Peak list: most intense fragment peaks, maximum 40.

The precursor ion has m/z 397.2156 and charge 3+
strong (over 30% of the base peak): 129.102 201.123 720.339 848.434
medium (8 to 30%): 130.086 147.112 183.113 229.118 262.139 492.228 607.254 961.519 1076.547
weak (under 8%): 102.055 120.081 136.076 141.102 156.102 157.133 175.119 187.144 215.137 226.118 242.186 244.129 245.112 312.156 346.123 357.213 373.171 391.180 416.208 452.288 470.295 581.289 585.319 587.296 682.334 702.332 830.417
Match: LDIKLDTEDK
Probability: 99%
Theoretical neutral mass: 1188.6238 Da
Mass error: +1.0 ppm
Bonds covered: 9 of 9
From protein: Elongation factor 2b (eef2b, Q6P3J5)
Protein's organism: Danio rerio
What each peak is: 147.11 -> y1, 262.14 -> y2, 391.18 -> y3, 492.23 -> y4, 607.25 -> y5, 720.34 -> y6, 848.43 -> y7, 961.52 -> y8, 1076.55 -> y9, 229.12 -> b2, 470.30 -> b4, 129.10 -> y1-H2O, 130.09 -> y1-NH3, 244.13 -> y2-H2O, 245.11 -> y2-NH3, 373.17 -> y3-H2O, 702.33 -> y6-H2O, 830.42 -> y7-H2O, 416.21 -> y7-NH3++, 452.29 -> b4-H2O, 201.12 -> a2, 242.19 -> int. IK, 346.12 -> int. DTE, 357.21 -> int. DIK, 102.06 -> imm. E

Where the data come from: The biological source of the sample is Danio rerio. Sample details: material: larval heads. Protease used: trypsin. The experiment used Q Exactive as its mass spectrometer. Where isotope peaks gave a fragment's charge, it was converted to its singly charged m/z.